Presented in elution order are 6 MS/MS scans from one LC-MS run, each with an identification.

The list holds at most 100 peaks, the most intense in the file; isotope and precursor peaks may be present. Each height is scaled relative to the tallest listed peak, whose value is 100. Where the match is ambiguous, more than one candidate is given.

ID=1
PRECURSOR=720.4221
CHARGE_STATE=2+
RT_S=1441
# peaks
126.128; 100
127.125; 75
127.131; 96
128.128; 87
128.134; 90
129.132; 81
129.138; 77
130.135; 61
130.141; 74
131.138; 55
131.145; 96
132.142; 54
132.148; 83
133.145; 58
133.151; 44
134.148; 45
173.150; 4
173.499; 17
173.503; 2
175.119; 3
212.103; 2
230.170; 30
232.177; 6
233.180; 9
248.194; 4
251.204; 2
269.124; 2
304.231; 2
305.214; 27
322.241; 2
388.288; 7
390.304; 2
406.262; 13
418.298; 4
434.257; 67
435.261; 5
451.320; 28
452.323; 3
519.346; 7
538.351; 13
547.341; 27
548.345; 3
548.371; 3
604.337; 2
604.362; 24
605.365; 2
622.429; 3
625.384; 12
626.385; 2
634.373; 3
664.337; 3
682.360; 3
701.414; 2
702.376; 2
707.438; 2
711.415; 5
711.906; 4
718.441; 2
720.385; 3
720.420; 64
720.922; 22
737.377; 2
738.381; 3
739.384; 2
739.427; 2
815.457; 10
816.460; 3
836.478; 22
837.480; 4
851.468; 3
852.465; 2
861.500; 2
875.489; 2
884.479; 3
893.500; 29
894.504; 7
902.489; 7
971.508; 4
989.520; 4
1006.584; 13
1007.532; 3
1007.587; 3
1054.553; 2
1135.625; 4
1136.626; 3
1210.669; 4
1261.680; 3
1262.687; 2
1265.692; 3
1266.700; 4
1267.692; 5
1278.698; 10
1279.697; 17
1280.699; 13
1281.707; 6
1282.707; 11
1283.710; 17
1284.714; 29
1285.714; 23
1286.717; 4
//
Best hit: [+304.2071]-ELGPNSSK[+304.2071]
Probability correct: 99%
Theoretical neutral mass: 1438.8277 Da
Bond coverage: 7 of 7
Protein: Calpain-1 catalytic subunit (Capn1, P97571)
Location: 72-79
Fragment matches: 126.128 [tag reporter]; 127.125 [tag reporter]; 127.131 [tag reporter]; 128.128 [tag reporter]; 128.134 [tag reporter]; 129.132 [tag reporter]; 129.138 [tag reporter]; 130.135 [tag reporter]; 130.141 [tag reporter]; 131.138 [tag reporter]; 131.145 [tag reporter]; 132.142 [tag reporter]; 132.148 [tag reporter]; 133.145 [tag reporter]; 133.151 [tag reporter]; 134.148 [tag reporter]; 212.103 [int PN]; 269.124 [int GPN]; 305.214 [whole tag]; 406.262 [a1]; 434.257 [b1]; 435.261 [b1 isotope]; 451.320 [y1]; 452.323 [y1 isotope]; 519.346 [a2]; 538.351 [y2]; 547.341 [b2]; 548.345 [b2 isotope]; 604.362 [b3]; 605.365 [b3 isotope]; 625.384 [y3]; 626.385 [y3 isotope]; 701.414 [b4]; 711.415 [parent-H2O++]; 711.906 [parent-NH3++]; 720.420 [parent++]; 720.922 [parent++ isotope]; 739.427 [y4]; 815.457 [b5]; 816.460 [b5 isotope]; 836.478 [y5]; 837.480 [y5 isotope]; 875.489 [y6-H2O]; 884.479 [b6-H2O]; 893.500 [y6]; 894.504 [y6 isotope]; 902.489 [b6]; 971.508 [b7-H2O]; 989.520 [b7]; 1006.584 [y7]; 1007.587 [y7 isotope]

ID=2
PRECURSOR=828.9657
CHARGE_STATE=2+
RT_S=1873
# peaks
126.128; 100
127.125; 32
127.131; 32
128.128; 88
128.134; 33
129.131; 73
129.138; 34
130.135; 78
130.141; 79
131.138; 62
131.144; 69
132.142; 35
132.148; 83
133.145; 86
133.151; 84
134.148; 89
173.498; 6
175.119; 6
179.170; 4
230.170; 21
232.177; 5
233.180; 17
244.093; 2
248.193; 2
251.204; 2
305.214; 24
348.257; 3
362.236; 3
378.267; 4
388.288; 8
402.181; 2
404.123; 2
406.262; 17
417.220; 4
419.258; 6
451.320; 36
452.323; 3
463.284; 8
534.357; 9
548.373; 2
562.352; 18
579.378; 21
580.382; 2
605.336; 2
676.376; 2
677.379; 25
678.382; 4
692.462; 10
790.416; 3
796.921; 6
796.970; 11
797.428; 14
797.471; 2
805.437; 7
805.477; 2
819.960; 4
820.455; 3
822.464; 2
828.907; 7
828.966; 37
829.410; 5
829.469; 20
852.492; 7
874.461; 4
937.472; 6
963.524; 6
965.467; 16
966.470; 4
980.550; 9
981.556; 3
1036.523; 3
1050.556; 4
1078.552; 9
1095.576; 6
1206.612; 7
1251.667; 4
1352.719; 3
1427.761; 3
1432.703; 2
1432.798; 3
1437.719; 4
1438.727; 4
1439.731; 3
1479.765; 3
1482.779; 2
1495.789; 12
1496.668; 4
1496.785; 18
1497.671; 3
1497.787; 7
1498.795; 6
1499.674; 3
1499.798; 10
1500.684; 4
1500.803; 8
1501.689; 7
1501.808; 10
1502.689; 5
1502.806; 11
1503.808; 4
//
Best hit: [+304.2071]-TGVDQC[+57.0215]IQK[+304.2071]
Probability correct: 99%
Theoretical neutral mass: 1655.9162 Da
Bond coverage: 8 of 8
Protein: Mediator of RNA polymerase II transcription subunit 28 (Med28, P68943)
Location: 75-83
Fragment matches: 126.128 [tag reporter]; 127.125 [tag reporter]; 127.131 [tag reporter]; 128.128 [tag reporter]; 128.134 [tag reporter]; 129.131 [tag reporter]; 129.138 [tag reporter]; 130.135 [tag reporter]; 130.141 [tag reporter]; 131.138 [tag reporter]; 131.144 [tag reporter]; 132.142 [tag reporter]; 132.148 [tag reporter]; 133.145 [tag reporter]; 133.151 [tag reporter]; 134.148 [tag reporter]; 244.093 [int DQ]; 305.214 [whole tag]; 378.267 [a1]; 402.181 [int QC[+57.0215]I]; 404.123 [int DQC[+57.0215]]; 406.262 [b1]; 451.320 [y1]; 452.323 [y1 isotope]; 463.284 [b2]; 534.357 [a3]; 562.352 [b3]; 579.378 [y2]; 580.382 [y2 isotope]; 677.379 [b4]; 678.382 [b4 isotope]; 692.462 [y3]; 805.437 [b5]; 819.960 [parent-H2O++]; 820.455 [parent-H2O++ isotope]; 828.966 [parent++]; 829.469 [parent++ isotope]; 852.492 [y4]; 937.472 [a6]; 963.524 [y5-NH3]; 965.467 [b6]; 966.470 [b6 isotope]; 980.550 [y5]; 981.556 [y5 isotope]; 1050.556 [a7]; 1078.552 [b7]; 1095.576 [y6]; 1206.612 [b8]; 1251.667 [y8]

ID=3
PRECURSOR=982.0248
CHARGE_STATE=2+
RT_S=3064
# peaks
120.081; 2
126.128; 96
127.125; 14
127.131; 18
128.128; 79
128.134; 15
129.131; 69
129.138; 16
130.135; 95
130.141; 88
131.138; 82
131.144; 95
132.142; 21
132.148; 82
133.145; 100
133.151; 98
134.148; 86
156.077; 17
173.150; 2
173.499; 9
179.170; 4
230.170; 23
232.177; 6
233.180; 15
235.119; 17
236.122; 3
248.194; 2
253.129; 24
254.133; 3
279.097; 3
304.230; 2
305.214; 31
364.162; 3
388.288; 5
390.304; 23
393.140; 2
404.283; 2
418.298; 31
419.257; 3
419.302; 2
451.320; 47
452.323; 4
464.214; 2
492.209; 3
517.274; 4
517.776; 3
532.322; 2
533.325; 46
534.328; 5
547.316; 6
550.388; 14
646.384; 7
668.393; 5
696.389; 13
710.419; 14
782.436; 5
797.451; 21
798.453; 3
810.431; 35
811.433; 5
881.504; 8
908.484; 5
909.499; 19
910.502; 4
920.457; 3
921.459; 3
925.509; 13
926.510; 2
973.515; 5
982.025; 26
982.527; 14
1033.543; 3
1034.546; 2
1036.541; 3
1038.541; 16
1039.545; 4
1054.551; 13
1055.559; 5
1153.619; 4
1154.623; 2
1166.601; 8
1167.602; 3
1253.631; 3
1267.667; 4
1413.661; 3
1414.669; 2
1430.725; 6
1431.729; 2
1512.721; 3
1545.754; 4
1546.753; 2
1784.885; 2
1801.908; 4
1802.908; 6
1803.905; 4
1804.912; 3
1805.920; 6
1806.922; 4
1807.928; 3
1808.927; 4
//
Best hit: [+304.2071]-IDYNVEQSC[+57.0215]VK[+304.2071]
Probability correct: 99%
Theoretical neutral mass: 1962.0378 Da
Bond coverage: 10 of 10
Fragment matches: 126.128 [tag reporter]; 127.125 [tag reporter]; 127.131 [tag reporter]; 128.128 [tag reporter]; 128.134 [tag reporter]; 129.131 [tag reporter]; 129.138 [tag reporter]; 130.135 [tag reporter]; 130.141 [tag reporter]; 131.138 [tag reporter]; 131.144 [tag reporter]; 132.142 [tag reporter]; 132.148 [tag reporter]; 133.145 [tag reporter]; 133.151 [tag reporter]; 134.148 [tag reporter]; 279.097 [int DY]; 305.214 [whole tag]; 390.304 [a1]; 393.140 [int DYN]; 418.298 [b1]; 419.302 [b1 isotope]; 451.320 [y1]; 452.323 [y1 isotope]; 492.209 [int DYNV]; 533.325 [b2]; 534.328 [b2 isotope]; 550.388 [y2]; 668.393 [a3]; 696.389 [b3]; 710.419 [y3]; 782.436 [a4]; 797.451 [y4]; 798.453 [y4 isotope]; 810.431 [b4]; 811.433 [b4 isotope]; 881.504 [a5]; 908.484 [y5-NH3]; 909.499 [b5]; 910.502 [b5 isotope]; 925.509 [y5]; 926.510 [y5 isotope]; 973.515 [parent-NH3++]; 982.025 [parent++]; 982.527 [parent++ isotope]; 1036.541 [y6-H2O]; 1038.541 [b6]; 1039.545 [b6 isotope]; 1054.551 [y6]; 1055.559 [y6 isotope]; 1153.619 [y7]; 1154.623 [y7 isotope]; 1166.601 [b7]; 1167.602 [b7 isotope]; 1253.631 [b8]; 1267.667 [y8]; 1413.661 [b9]; 1414.669 [b9 isotope]; 1430.725 [y9]; 1431.729 [y9 isotope]; 1512.721 [b10]; 1545.754 [y10]; 1546.753 [y10 isotope]

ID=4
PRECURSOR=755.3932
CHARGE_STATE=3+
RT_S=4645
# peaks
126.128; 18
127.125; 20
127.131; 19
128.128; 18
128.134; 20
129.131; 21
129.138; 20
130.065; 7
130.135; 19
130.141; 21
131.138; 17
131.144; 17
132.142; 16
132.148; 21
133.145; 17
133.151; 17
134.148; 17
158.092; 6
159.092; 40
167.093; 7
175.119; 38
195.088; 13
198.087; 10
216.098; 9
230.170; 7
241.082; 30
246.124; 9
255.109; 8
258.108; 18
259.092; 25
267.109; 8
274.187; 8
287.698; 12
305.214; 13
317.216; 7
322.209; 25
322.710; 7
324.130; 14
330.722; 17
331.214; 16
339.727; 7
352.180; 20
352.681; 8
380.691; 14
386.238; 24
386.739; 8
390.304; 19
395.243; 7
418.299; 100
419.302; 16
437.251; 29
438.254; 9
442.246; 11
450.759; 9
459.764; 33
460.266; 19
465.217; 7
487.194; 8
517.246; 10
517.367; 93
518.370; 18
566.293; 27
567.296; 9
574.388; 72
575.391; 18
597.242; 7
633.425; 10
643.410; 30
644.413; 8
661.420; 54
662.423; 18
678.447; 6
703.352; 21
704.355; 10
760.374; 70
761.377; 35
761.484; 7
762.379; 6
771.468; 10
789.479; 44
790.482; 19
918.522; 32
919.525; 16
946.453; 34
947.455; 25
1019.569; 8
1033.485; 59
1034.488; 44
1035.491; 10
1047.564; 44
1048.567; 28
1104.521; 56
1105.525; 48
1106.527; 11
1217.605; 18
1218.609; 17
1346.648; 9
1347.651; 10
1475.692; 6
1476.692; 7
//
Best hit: [+304.2071]-LVGSQEELASWGHEYVR
Probability correct: 99%
Theoretical neutral mass: 2263.1558 Da
Bond coverage: 16 of 16
Protein: 26S proteasome non-ATPase regulatory subunit 2 (Psmd2, Q4FZT9)
Location: 144-160
Fragment matches: 126.128 [tag reporter]; 127.125 [tag reporter]; 127.131 [tag reporter]; 128.128 [tag reporter]; 128.134 [tag reporter]; 129.131 [tag reporter]; 129.138 [tag reporter]; 130.135 [tag reporter]; 130.141 [tag reporter]; 131.138 [tag reporter]; 131.144 [tag reporter]; 132.142 [tag reporter]; 132.148 [tag reporter]; 133.145 [tag reporter]; 133.151 [tag reporter]; 134.148 [tag reporter]; 158.092 [y1-NH3]; 159.092 [imm. W]; 167.093 [int GH-CO]; 175.119 [y1]; 195.088 [int GH]; 198.087 [int SQ-H2O]; 216.098 [int SQ]; 241.082 [int EE-H2O]; 258.108 [int QE]; 259.092 [int EE]; 267.109 [int HE]; 274.187 [y2]; 305.214 [whole tag]; 324.130 [int GHE]; 352.180 [y5++]; 352.681 [y5++ isotope]; 380.691 [y6++]; 390.304 [a1]; 418.299 [b1]; 419.302 [b1 isotope]; 437.251 [y3]; 438.254 [y3 isotope]; 465.217 [y7-NH3++]; 487.194 [int GHEY]; 517.246 [y8++]; 517.367 [b2]; 518.370 [b2 isotope]; 566.293 [y4]; 567.296 [y4 isotope]; 574.388 [b3]; 575.391 [b3 isotope]; 633.425 [a4]; 643.410 [b4-H2O]; 644.413 [b4-H2O isotope]; 661.420 [b4]; 662.423 [b4 isotope]; 703.352 [y5]; 704.355 [y5 isotope]; 760.374 [y6]; 761.377 [y6 isotope]; 761.484 [a5]; 762.379 [y6 2nd isotope]; 771.468 [b5-H2O]; 789.479 [b5]; 790.482 [b5 isotope]; 918.522 [b6]; 919.525 [b6 isotope]; 946.453 [y7]; 947.455 [y7 isotope]; 1019.569 [a7]; 1033.485 [y8]; 1034.488 [y8 isotope]; 1035.491 [y8 2nd isotope]; 1047.564 [b7]; 1048.567 [b7 isotope]; 1104.521 [y9]; 1105.525 [y9 isotope]; 1106.527 [y9 2nd isotope]; 1217.605 [y10]; 1218.609 [y10 isotope]; 1346.648 [y11]; 1347.651 [y11 isotope]; 1475.692 [y12]; 1476.692 [y12 isotope]

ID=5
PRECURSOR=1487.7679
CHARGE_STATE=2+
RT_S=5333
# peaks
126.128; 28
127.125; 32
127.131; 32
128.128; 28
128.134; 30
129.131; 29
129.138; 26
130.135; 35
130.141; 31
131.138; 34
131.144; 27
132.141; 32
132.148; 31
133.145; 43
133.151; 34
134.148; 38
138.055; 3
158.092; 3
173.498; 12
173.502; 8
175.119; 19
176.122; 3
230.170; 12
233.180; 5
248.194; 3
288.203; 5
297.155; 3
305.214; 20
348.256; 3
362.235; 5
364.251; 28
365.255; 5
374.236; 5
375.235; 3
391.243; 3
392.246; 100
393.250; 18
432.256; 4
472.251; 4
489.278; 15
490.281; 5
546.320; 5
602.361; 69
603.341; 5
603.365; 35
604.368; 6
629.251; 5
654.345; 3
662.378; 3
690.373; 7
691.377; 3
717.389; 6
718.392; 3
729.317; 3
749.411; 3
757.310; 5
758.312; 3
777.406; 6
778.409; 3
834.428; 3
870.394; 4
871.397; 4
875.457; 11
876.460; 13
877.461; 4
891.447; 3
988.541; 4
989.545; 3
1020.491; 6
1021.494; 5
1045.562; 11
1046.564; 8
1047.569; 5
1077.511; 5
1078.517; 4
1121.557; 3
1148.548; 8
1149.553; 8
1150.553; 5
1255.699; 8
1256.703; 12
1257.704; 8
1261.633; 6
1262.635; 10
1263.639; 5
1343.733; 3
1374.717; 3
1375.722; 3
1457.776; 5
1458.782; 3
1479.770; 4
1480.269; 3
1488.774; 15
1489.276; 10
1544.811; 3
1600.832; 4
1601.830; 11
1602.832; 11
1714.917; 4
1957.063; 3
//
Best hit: [+304.2071]-SPGGSSGGEGALIGSGGSPLGLGTDIGGSIR
Probability correct: 99%
Theoretical neutral mass: 2973.5328 Da
Bond coverage: 22 of 30
Protein: Fatty-acid amide hydrolase 1 (Faah, P97612)
Location: 213-243
Fragment matches: 126.128 [tag reporter]; 127.125 [tag reporter]; 127.131 [tag reporter]; 128.128 [tag reporter]; 128.134 [tag reporter]; 129.131 [tag reporter]; 129.138 [tag reporter]; 130.135 [tag reporter]; 130.141 [tag reporter]; 131.138 [tag reporter]; 131.144 [tag reporter]; 132.141 [tag reporter]; 132.148 [tag reporter]; 133.145 [tag reporter]; 133.151 [tag reporter]; 134.148 [tag reporter]; 158.092 [y1-NH3]; 175.119 [y1]; 176.122 [y1 isotope]; 288.203 [y2]; 305.214 [whole tag]; 364.251 [a1]; 365.255 [a1 isotope]; 392.246 [b1]; 393.250 [b1 isotope]; 432.256 [y4]; 472.251 [y5-NH3]; 489.278 [y5]; 490.281 [y5 isotope]; 546.320 [b3]; 602.361 [y6]; 603.341 [b4]; 603.365 [y6 isotope]; 604.368 [y6 2nd isotope]; 662.378 [a5]; 690.373 [b5]; 691.377 [b5 isotope]; 717.389 [y7]; 718.392 [y7 isotope]; 749.411 [a6]; 777.406 [b6]; 778.409 [b6 isotope]; 834.428 [b7]; 875.457 [y9]; 876.460 [y9 isotope]; 877.461 [y9 2nd isotope]; 891.447 [b8]; 988.541 [y10]; 989.545 [y10 isotope]; 1020.491 [b9]; 1021.494 [b9 isotope]; 1045.562 [y11]; 1046.564 [y11 isotope]; 1047.569 [y11 2nd isotope]; 1077.511 [b10]; 1078.517 [b10 isotope]; 1148.548 [b11]; 1149.553 [b11 isotope]; 1150.553 [b11 2nd isotope]; 1255.699 [y13]; 1256.703 [y13 isotope]; 1257.704 [y13 2nd isotope]; 1261.633 [b12]; 1374.717 [b13]; 1375.722 [b13 isotope]; 1600.832 [y18]

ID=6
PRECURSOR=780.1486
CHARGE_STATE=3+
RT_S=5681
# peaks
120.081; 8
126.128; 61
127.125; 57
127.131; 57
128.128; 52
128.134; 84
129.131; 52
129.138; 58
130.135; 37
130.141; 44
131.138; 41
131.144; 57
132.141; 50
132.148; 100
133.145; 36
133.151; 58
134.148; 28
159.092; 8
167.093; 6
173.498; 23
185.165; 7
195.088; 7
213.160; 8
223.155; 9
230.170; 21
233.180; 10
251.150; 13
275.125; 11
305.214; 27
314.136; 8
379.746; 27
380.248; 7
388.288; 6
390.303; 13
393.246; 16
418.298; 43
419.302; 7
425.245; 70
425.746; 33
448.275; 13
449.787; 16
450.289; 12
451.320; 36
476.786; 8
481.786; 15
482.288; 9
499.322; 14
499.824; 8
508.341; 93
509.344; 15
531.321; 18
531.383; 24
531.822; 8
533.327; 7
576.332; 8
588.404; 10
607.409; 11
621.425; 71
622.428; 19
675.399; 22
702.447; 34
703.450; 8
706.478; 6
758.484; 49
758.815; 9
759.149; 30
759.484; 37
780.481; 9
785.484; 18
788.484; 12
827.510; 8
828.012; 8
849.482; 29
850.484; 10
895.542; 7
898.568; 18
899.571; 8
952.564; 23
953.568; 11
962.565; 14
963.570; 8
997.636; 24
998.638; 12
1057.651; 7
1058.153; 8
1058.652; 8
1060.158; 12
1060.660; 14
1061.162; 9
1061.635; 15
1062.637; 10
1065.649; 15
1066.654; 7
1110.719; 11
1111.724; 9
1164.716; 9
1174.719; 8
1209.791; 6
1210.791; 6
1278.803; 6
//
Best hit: [+304.2071]-LLGNM[+15.9949]IVIVLGHHLGK[+304.2071]
Probability correct: 99%
Theoretical neutral mass: 2337.4216 Da
Bond coverage: 15 of 15
Fragment matches: 126.128 [tag reporter]; 127.125 [tag reporter]; 127.131 [tag reporter]; 128.128 [tag reporter]; 128.134 [tag reporter]; 129.131 [tag reporter]; 129.138 [tag reporter]; 130.135 [tag reporter]; 130.141 [tag reporter]; 131.138 [tag reporter]; 131.144 [tag reporter]; 132.141 [tag reporter]; 132.148 [tag reporter]; 133.145 [tag reporter]; 133.151 [tag reporter]; 134.148 [tag reporter]; 167.093 [int GH-CO]; 185.165 [int IV-CO]; 195.088 [int GH]; 213.160 [int IV]; 223.155 [int HL-CO]; 251.150 [int HL]; 275.125 [int HH]; 305.214 [whole tag]; 379.746 [y4++]; 380.248 [y4++ isotope]; 390.303 [a1]; 418.298 [b1]; 419.302 [b1 isotope]; 448.275 [y5++]; 451.320 [y1]; 476.786 [y6++]; 508.341 [y2]; 509.344 [y2 isotope]; 531.383 [b2]; 533.327 [y7++]; 588.404 [b3]; 621.425 [y3]; 622.428 [y3 isotope]; 702.447 [b4]; 703.450 [b4 isotope]; 758.484 [y4]; 758.815 [parent-CH4SO+++]; 759.484 [y4 isotope]; 785.484 [b5-CH4SO]; 849.482 [b5]; 850.484 [b5 isotope]; 895.542 [y5]; 898.568 [b6-CH4SO]; 899.571 [b6-CH4SO isotope]; 952.564 [y6]; 953.568 [y6 isotope]; 962.565 [b6]; 963.570 [b6 isotope]; 997.636 [b7-CH4SO]; 998.638 [b7-CH4SO isotope]; 1061.635 [b7]; 1062.637 [b7 isotope]; 1065.649 [y7]; 1066.654 [y7 isotope]; 1110.719 [b8-CH4SO]; 1111.724 [b8-CH4SO isotope]; 1164.716 [y8]; 1174.719 [b8]; 1209.791 [b9-CH4SO]; 1210.791 [b9-CH4SO isotope]

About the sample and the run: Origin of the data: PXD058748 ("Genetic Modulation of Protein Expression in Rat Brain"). The origin of the sample is Rattus norvegicus. Conditions of this sample: material: whole brain. The sample was digested using trypsin. Which instrument and fragmentation? Orbitrap Fusion and HCD.